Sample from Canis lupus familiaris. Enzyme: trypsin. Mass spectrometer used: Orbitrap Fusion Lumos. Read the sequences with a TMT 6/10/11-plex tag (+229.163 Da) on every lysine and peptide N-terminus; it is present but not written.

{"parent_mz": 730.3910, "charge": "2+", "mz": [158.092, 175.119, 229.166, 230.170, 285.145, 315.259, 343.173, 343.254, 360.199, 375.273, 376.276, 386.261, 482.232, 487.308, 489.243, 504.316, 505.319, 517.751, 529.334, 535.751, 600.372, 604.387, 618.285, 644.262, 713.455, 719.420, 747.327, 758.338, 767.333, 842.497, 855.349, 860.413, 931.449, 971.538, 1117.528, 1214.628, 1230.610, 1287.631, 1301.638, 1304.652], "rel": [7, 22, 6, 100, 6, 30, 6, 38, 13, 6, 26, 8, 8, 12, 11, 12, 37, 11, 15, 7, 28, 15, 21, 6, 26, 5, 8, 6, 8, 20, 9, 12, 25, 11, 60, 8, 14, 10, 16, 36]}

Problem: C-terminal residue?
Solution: Arginine, i.e. R.

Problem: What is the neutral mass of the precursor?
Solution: 1458.767 Da, found by subtracting 1.00728 from the m/z and multiplying the difference by 2.

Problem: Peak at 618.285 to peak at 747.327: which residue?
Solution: A gap of 129.042 fits glutamate (E), residue mass 129.043.

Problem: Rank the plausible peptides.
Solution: IWALEEENAR
Chance of being right: 0.99

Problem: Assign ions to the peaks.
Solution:
y(1)-NH3	158.09
y(1)	175.12
tag ion	230.17
a(1)	315.26
y(3)-NH3	343.17
b(1)	343.25
y(3)	360.20
y(4)	489.24
b(2)	529.33
b(3)	600.37
y(5)	618.29
b(4)	713.46
y(6)	747.33
b(5)	842.50
y(7)	860.41
y(8)	931.45
b(6)	971.54
y(9)	1117.53
b(8)	1214.63

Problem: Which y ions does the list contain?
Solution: y1, y3, y4, y5, y6, y7, y8 and y9.